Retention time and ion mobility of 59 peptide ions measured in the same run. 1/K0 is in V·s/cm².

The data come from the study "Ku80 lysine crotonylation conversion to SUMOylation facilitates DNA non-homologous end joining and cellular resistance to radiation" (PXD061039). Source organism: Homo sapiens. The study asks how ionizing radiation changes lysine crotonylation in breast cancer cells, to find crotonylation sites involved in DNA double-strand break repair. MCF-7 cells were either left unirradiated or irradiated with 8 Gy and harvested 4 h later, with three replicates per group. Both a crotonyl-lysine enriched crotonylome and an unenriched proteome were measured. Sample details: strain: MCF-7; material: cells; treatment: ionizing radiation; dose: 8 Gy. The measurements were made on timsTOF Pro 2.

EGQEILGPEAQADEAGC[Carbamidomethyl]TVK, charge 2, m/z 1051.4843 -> 1/K0 1.191, RT 29.7 min
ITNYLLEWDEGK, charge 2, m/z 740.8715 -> 1/K0 1.027, RT 56.8 min
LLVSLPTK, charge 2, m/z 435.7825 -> 1/K0 0.796, RT 35.4 min
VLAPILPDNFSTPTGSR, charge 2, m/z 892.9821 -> 1/K0 1.113, RT 59.0 min
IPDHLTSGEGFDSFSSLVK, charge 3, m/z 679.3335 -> 1/K0 0.881, RT 55.9 min
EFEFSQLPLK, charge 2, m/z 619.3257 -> 1/K0 0.944, RT 55.7 min
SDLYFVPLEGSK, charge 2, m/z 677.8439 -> 1/K0 0.963, RT 52.9 min
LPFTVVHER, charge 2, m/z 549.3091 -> 1/K0 0.912, RT 21.0 min
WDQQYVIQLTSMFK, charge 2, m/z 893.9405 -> 1/K0 1.126, RT 79.9 min
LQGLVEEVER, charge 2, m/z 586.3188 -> 1/K0 0.920, RT 27.8 min
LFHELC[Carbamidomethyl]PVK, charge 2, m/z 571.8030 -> 1/K0 0.903, RT 19.3 min
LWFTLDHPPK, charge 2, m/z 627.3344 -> 1/K0 0.972, RT 42.4 min
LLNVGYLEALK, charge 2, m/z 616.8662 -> 1/K0 0.948, RT 58.7 min
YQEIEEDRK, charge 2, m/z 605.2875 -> 1/K0 0.906, RT 1.8 min
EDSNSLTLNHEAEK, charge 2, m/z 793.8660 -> 1/K0 1.029, RT 8.0 min
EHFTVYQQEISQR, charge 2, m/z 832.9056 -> 1/K0 1.067, RT 19.8 min
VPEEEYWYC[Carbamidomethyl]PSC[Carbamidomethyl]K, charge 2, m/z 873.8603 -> 1/K0 1.068, RT 33.9 min
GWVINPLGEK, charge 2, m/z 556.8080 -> 1/K0 0.903, RT 48.4 min
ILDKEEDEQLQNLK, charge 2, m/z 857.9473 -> 1/K0 1.137, RT 24.4 min
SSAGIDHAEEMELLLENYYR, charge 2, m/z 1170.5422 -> 1/K0 1.280, RT 65.8 min
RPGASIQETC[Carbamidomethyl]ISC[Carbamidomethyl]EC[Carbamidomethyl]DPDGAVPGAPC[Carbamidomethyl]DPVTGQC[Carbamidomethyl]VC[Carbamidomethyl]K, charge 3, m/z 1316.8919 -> 1/K0 1.110, RT 39.4 min
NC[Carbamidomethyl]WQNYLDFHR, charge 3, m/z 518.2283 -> 1/K0 0.794, RT 41.7 min
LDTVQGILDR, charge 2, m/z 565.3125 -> 1/K0 0.894, RT 36.6 min
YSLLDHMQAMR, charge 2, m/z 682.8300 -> 1/K0 1.006, RT 35.6 min
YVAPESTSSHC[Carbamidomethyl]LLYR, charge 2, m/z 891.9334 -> 1/K0 1.147, RT 21.6 min
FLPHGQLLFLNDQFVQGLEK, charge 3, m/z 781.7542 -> 1/K0 0.963, RT 75.7 min
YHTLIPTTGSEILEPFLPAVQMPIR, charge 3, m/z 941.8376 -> 1/K0 0.982, RT 82.1 min
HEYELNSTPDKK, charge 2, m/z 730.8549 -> 1/K0 1.005, RT 5.0 min
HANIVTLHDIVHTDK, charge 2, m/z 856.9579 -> 1/K0 1.153, RT 20.1 min
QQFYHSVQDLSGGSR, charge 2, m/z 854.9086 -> 1/K0 1.078, RT 19.6 min
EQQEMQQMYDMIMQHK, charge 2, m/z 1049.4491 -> 1/K0 1.196, RT 56.2 min
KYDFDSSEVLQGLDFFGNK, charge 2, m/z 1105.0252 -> 1/K0 1.238, RT 76.4 min
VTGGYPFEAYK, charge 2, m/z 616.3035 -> 1/K0 0.926, RT 29.1 min
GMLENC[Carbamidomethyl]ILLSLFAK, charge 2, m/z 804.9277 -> 1/K0 1.074, RT 83.6 min
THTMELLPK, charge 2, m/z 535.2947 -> 1/K0 0.888, RT 15.3 min
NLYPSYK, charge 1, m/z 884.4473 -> 1/K0 1.094, RT 13.5 min
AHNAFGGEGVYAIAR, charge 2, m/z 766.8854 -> 1/K0 1.049, RT 25.1 min
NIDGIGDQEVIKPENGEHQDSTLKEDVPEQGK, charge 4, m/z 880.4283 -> 1/K0 1.087, RT 29.6 min
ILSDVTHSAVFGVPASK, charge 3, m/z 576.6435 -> 1/K0 0.829, RT 40.1 min
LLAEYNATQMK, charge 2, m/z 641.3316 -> 1/K0 0.959, RT 52.6 min
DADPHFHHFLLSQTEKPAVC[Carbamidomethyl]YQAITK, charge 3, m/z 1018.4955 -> 1/K0 1.077, RT 37.8 min
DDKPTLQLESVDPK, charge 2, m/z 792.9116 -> 1/K0 1.066, RT 29.3 min
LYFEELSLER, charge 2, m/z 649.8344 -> 1/K0 0.968, RT 54.7 min
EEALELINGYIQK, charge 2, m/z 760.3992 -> 1/K0 1.044, RT 58.6 min
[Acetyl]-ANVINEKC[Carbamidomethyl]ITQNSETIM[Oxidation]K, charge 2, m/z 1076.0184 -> 1/K0 1.281, RT 47.1 min
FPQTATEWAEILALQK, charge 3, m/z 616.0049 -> 1/K0 0.877, RT 77.2 min
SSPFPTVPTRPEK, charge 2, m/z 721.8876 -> 1/K0 0.999, RT 21.6 min
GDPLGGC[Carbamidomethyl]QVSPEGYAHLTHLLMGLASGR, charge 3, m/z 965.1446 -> 1/K0 1.057, RT 76.9 min
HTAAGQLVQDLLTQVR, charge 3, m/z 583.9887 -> 1/K0 0.856, RT 62.5 min
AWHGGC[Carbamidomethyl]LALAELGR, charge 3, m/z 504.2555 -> 1/K0 0.789, RT 38.1 min
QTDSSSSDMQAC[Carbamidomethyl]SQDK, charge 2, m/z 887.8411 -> 1/K0 1.057, RT 4.4 min
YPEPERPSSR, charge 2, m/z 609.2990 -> 1/K0 0.905, RT 6.0 min
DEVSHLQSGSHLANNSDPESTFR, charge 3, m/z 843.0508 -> 1/K0 0.953, RT 23.6 min
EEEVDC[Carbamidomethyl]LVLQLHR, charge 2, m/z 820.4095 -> 1/K0 1.103, RT 44.3 min
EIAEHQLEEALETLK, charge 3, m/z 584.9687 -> 1/K0 0.831, RT 57.3 min
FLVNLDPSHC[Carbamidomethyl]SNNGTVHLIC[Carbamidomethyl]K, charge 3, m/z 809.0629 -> 1/K0 1.057, RT 44.1 min
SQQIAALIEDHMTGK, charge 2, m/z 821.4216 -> 1/K0 1.106, RT 42.1 min
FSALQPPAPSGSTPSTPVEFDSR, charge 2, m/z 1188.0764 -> 1/K0 1.284, RT 50.8 min
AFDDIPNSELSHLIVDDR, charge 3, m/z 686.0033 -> 1/K0 0.883, RT 61.3 min